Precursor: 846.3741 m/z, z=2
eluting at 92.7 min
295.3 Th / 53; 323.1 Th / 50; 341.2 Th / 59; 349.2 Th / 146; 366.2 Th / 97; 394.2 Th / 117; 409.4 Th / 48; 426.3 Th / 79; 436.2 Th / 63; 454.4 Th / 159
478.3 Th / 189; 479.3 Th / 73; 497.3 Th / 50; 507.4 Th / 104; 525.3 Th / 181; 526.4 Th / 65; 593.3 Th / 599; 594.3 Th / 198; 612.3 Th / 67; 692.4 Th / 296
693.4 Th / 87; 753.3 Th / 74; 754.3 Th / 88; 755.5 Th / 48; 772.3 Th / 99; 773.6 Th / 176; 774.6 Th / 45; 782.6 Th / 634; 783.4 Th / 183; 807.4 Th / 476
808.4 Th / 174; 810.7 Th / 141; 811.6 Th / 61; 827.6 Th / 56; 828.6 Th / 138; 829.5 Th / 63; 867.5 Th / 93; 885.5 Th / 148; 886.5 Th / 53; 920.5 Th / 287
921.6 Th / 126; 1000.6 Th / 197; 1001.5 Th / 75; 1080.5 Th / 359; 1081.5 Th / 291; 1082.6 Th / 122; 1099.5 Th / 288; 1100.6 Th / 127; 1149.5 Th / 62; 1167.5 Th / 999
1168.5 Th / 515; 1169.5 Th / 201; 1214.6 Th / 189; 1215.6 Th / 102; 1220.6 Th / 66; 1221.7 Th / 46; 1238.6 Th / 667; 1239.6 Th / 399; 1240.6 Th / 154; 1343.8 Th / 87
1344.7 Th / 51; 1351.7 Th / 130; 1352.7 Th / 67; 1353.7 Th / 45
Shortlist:
1) AGPDLASC[Carbamidomethyl]LDVDEC[Propionamide]R (confidence 0.75)
2) something else (confidence 0.25)
Observed mass: 1690.734 Da
Annotation: b4-H2O 323.1; b4 341.2; y2 349.2; a5 426.3; b5-H2O 436.2; b5 454.4; y3 478.3; y3 iso1 479.3; a6 497.3; b6-H2O 507.4; b6 525.3; b6 iso1 526.4; y4 593.3; y4 iso1 594.3; b7 612.3; y5 692.4; y5 iso1 693.4; b8-H2O 754.3; b8-H2O iso1 755.5; b8 772.3; y13^2 782.6; y6 807.4; y6 iso1 808.4; b9-H2O 867.5; b9 885.5; b9 iso1 886.5; y7 920.5; y7 iso1 921.6; b10 1000.6; b10 iso1 1001.5; y8 1080.5; b11 1099.5; b11 iso1 1100.6; y9-H2O 1149.5; y9 1167.5; y9 iso1 1168.5; b12 1214.6; b12 iso1 1215.6; y10-H2O 1220.6; y10-H2O iso1 1221.7; y10 1238.6; y10 iso1 1239.6; b13 1343.8; b13 iso1 1344.7; y11 1351.7; y11 iso1 1352.7

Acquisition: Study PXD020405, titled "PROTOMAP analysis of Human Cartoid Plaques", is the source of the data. The sample material stems from Homo sapiens. Experimental condition: material: carotid atherosclerotic plaque tissue; clinical group: carotid atherosclerosis; method: SDS-PAGE in-gel tryptic digest, label-free LC-MS/MS; fraction: gel band 2. The digest was prepared with trypsin. Fragmentation was done with CID. Low-resolution MS/MS; allow 0.5 m/z on fragment masses.